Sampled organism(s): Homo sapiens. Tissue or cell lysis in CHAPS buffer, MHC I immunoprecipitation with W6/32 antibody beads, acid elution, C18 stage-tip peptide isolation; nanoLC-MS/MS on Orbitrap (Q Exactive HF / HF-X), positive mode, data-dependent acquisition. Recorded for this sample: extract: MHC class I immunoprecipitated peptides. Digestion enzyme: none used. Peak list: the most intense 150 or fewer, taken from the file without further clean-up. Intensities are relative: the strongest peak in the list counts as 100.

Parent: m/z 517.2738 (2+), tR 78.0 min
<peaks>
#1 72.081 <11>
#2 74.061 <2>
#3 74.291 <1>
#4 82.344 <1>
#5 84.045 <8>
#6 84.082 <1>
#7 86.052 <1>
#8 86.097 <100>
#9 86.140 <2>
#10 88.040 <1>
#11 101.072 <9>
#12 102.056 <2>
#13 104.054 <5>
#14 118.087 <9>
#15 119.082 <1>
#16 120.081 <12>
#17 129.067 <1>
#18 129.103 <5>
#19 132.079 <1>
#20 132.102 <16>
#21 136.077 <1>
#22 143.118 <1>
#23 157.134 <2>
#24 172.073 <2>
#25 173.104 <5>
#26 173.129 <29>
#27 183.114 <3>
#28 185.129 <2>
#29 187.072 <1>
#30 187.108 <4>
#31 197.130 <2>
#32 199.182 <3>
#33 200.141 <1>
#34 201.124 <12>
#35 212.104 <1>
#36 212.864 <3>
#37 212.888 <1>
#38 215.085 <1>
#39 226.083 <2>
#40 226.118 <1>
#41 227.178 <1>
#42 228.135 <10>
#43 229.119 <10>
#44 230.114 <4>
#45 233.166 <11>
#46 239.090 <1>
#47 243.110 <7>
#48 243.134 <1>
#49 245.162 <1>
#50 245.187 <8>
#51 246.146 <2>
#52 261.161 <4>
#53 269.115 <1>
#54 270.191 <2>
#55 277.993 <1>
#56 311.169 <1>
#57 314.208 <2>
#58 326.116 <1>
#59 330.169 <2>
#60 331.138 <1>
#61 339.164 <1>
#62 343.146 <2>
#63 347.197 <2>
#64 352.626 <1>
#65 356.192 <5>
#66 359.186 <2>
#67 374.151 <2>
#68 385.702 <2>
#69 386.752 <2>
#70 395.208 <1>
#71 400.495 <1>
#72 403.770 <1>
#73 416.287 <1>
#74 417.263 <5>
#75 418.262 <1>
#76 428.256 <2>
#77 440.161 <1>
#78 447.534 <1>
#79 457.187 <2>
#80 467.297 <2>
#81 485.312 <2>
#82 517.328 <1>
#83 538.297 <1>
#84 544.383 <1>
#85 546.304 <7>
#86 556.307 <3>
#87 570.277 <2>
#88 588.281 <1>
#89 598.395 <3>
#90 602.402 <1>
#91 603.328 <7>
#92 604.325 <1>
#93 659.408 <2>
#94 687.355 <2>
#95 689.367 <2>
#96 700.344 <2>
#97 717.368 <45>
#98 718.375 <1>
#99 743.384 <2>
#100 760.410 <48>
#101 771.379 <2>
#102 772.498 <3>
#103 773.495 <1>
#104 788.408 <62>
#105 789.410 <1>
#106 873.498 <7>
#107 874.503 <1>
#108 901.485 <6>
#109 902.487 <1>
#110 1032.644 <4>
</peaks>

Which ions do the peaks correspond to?
72.081  immonium V
74.061  immonium T
84.045  immonium Q-NH3
86.097  immonium L/I
101.072  immonium Q
104.054  immonium M
118.087  y1
173.129  a2
183.114  b2-H2O
199.182  internal LI-CO
201.124  b2
212.104  internal TQ-H2O
227.178  internal LI
228.135  y2-H2O
229.119  y2-NH3
230.114  internal TQ
243.110  internal NQ
246.146  y2
314.208  b3
330.169  y3-NH3
347.197  y3
356.192  internal INQ
374.151  internal NQM
428.256  b4
538.297  b5-H2O
556.307  b5
588.281  y5-H2O
687.355  b6
760.410  a7
771.379  b7-NH3
788.408  b7
789.410  b7 isotope

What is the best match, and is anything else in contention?
SLINQMTQV (prob. 0.99)
Probably co-isolated: FLLDKKIGV, charge 2, m/z 516.83; its peaks: b2 261.161, y4 416.287, y5 544.383, y6 659.408, y7 772.498